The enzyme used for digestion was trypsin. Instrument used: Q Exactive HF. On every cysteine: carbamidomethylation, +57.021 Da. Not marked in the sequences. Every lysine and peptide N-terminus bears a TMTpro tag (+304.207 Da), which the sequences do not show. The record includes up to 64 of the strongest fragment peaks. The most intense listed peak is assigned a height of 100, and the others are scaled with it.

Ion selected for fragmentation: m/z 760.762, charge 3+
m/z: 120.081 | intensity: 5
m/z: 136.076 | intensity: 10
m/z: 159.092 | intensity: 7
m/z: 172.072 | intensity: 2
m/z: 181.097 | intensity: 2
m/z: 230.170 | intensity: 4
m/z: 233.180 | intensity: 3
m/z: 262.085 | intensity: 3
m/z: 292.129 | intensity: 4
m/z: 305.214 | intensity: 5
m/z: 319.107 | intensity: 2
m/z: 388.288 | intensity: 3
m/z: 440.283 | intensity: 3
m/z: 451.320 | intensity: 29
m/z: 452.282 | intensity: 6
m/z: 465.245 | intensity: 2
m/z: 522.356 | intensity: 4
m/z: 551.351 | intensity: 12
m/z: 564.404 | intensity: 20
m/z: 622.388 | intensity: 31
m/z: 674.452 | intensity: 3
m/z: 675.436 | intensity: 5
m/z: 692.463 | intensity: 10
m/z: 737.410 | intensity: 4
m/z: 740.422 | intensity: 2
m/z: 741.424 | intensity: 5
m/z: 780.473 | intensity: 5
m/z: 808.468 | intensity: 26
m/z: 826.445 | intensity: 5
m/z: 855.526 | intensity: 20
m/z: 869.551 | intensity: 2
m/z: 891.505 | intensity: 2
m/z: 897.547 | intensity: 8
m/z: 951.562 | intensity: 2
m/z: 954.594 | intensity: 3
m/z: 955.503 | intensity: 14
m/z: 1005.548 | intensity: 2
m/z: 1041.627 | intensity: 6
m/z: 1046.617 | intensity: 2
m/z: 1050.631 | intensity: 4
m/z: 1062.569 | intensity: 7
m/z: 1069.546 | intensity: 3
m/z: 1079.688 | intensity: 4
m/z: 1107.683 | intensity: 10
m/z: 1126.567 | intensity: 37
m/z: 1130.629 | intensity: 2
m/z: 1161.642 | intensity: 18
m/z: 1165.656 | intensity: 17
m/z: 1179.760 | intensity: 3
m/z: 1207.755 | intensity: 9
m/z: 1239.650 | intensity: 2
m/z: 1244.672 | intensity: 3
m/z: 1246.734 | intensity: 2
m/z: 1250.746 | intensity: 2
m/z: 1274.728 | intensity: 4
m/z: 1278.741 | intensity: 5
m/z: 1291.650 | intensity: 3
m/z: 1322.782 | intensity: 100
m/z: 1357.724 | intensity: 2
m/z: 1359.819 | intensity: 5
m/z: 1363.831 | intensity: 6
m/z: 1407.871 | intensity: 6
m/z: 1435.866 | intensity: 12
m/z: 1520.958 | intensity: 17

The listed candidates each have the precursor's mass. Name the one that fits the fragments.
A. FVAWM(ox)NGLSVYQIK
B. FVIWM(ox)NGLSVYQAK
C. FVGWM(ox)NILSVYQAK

A fits best. Ion matches (b and y): 14 for A, 4 for B and 4 for C.

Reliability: near certain, 99%
Fragment annotation:
120.081	immonium F
136.076	immonium Y
159.092	immonium W
172.072	NG internal
262.085	M(ox)N internal
292.129	YQ internal
305.214	whole tag
319.107	M(ox)NG internal
451.320	y(1)
452.282	b(1)
551.351	b(2)
564.404	y(2)
622.388	b(3)
674.452	y(3)-H2O
675.436	y(3)-NH3
692.463	y(3)
780.473	a(4)
808.468	b(4)
855.526	y(4)
891.505	b(5)-CH4SO
954.594	y(5)
955.503	b(5)
1005.548	b(6)-CH4SO
1041.627	y(6)
1062.569	b(7)-CH4SO
1069.546	b(6)
1126.567	b(7)
1239.650	b(8)